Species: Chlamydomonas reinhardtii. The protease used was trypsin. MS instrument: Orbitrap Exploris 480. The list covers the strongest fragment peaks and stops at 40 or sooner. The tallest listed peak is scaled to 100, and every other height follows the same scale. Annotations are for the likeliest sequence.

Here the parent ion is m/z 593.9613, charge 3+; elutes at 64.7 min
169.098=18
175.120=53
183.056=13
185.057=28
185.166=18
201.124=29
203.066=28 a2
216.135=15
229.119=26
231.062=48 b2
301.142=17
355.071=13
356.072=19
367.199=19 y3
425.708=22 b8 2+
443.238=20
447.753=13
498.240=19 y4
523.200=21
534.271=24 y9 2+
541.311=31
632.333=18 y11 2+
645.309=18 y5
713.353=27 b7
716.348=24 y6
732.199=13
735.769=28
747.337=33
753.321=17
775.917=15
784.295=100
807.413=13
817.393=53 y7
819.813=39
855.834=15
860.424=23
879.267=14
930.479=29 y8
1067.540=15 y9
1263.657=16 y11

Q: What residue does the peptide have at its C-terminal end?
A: K (lysine).

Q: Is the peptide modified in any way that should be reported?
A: No, none.

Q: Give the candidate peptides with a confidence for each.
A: DDASKPVHLTAFMGYK
How sure: 99%

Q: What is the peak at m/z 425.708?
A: m/z 425.708 is assigned as b8 2+, that is, the first 8 residues (DDASKPVH), charge 2+.

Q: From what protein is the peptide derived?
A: Uncharacterized protein (CHLRE_10g417700v5, A8ID84), residues 35 to 50 (shared; other genes: 1).

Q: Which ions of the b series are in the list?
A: b2, b7 and b8.

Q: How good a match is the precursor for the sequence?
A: Computed m/z 593.9627, giving -2.3 ppm error.